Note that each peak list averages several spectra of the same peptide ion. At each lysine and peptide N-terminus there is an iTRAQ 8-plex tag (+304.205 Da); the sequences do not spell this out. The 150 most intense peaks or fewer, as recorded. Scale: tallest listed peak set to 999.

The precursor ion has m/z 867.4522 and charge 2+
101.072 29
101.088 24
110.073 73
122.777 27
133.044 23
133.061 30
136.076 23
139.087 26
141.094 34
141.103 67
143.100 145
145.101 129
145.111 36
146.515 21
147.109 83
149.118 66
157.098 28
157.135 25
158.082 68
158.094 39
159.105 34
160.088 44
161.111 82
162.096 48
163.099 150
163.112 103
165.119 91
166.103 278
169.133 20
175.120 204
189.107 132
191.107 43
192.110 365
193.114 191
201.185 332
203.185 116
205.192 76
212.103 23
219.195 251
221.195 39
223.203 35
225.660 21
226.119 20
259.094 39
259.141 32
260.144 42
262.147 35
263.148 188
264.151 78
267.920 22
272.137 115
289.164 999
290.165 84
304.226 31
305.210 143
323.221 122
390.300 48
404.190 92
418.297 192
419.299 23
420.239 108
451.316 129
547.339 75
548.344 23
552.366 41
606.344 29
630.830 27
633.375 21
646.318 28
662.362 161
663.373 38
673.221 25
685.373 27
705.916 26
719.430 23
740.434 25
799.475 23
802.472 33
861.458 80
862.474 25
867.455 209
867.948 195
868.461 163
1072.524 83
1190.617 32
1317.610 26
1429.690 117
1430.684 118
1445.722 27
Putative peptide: LEDAQVQLEN(+0.98)NR, probability 0.99
Modified residues: deamidation on N10; Calculated monoisotopic mass: 1732.8898 Da; Protein: Endoribonuclease YicC (yicC, P23839); Taxon: Escherichia coli
Peak annotations:
m/z 175.120: y1
m/z 289.164: y2
m/z 404.190: y3
m/z 646.318: y5
m/z 1072.524: y9
m/z 418.297: b1
m/z 547.339: b2
m/z 662.362: b3
m/z 861.458: b5
m/z 1445.722: b10
m/z 158.094: y1-NH3
m/z 272.137: y2-NH3
m/z 390.300: a1
m/z 867.455: prec 2+
m/z 101.072: imm. Q
m/z 305.210: tag ion
m/z 290.165: y2 13C
m/z 419.299: b1 13C
m/z 548.344: b2 13C
m/z 663.373: b3 13C
m/z 862.474: b5 13C
m/z 867.948: prec 2+ 13C
m/z 868.461: prec 2+ 13C2

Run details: The sample under study is from Escherichia coli. Ion dissociation was performed by HCD.